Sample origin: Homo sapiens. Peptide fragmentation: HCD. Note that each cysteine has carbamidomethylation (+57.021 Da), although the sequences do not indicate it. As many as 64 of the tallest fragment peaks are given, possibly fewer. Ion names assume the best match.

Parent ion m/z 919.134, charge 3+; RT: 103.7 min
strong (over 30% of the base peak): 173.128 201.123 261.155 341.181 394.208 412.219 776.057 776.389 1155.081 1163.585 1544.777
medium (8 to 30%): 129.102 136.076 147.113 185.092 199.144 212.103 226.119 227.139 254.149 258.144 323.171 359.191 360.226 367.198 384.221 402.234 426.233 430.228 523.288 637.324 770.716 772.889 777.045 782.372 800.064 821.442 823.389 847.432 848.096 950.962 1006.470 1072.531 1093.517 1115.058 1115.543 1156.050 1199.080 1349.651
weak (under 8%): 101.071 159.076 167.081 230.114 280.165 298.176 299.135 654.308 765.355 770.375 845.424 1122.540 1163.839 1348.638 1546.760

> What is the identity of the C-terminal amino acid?
Residue: lysine (K).

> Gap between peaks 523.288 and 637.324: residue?
The distance between the peaks is 114.036, which fits the residue mass of asparagine (N), 114.043.

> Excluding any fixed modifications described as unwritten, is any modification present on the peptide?
No, there is none to report.

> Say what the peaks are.
147.113 → y1 +K
261.155 → y2 +N
360.226 → y3 +V
523.288 → y4 +Y
637.324 → y5 +N
821.442 → y7 +AI
1348.638 → y11
1544.777 → y13 +PV
772.889 → y13++
950.962 → y16++ +NNQ
1115.058 → y19++ +SLQ
1163.585 → y20++ +P
1199.080 → y21++ +A
201.123 → b2 +SL
258.144 → b3 +G
359.191 → b4 +T
430.228 → b5 +A
129.102 → y1-H2O
367.198 → y6-NH3++
1006.470 → y17-NH3++
1155.081 → y20-NH3++
341.181 → b4-H2O
412.219 → b5-H2O
173.128 → a2
402.234 → a5
159.076 → int GT
167.081 → int PS-H2O
185.092 → int PS
212.103 → int GTA-H2O
226.119 → int QP
230.114 → int GTA
280.165 → int PSL-H2O
298.176 → int PSL
426.233 → int PSLQ
101.071 → imm. Q
136.076 → imm. Y

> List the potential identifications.
SLGTAPSLQNNQPVEFNHAINYVNK, probability 99%

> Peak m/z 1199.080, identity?
Identity of m/z 1199.080: y21++ - the last 21 residues (APSLQNNQPVEFNHAINYVNK), charge 2+.

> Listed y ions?
y1, y2, y3, y4, y5, y7, y11, y13, y16, y19, y20 and y21.